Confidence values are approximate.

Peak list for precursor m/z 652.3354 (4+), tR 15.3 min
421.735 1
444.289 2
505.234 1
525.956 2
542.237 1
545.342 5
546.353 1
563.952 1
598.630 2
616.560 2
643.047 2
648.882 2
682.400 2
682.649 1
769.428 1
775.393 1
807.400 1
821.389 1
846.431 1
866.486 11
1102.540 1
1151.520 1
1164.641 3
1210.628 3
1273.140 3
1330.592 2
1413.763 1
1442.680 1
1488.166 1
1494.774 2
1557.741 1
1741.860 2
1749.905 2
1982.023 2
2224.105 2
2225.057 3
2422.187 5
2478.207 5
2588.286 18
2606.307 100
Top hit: unidentified
Precursor neutral mass: 2605.312 Da

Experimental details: Sample species: Homo sapiens. Digested with trypsin. Measurements were performed with maXis as the instrument.